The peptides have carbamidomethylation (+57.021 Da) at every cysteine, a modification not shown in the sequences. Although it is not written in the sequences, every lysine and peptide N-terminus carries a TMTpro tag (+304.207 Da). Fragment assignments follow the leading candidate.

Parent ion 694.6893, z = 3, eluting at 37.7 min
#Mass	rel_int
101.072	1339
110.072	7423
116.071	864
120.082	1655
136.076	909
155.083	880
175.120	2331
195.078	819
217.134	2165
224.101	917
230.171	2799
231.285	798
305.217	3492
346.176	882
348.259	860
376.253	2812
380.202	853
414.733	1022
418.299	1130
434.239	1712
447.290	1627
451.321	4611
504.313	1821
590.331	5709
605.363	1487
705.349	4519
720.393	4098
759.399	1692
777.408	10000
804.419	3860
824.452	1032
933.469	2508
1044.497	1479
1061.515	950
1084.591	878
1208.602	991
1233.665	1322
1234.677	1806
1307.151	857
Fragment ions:
- 101.07: imm(Q)
- 120.08: imm(F)
- 155.08: int GP
- 175.12: y1
- 305.22: cleaved tag
- 346.18: y3-NH3
- 348.26: a1
- 376.25: b1
- 434.24: y4
- 447.29: b2
- 504.31: b3
- 590.33: y6
- 605.36: b4
- 705.35: y7
- 720.39: b5
- 759.40: b6-H2O
- 777.41: b6
- 804.42: y8
- 933.47: y9
- 1044.50: y10-NH3
- 1061.52: y10
- 1208.60: y11
Sequence: AAGTDGPFQEVDGVASTR 0.99
PTMs: only the fixed ones
Calculated monoisotopic mass: 2081.0350 Da
Precursor mass error: +5.3 ppm
Intensity explained: 65%
Bonds covered: 14 of 17
Organism: Mus musculus
Neutral mass: 2081.046 Da
Stretches of unproven order: G13-V14, A15-T17

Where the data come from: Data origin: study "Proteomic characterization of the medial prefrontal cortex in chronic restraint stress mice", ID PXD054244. organism=Mus musculus. Experimental condition: material: medial prefrontal cortex. Protease for the digest: trypsin. Spectrometer: Orbitrap Fusion Lumos.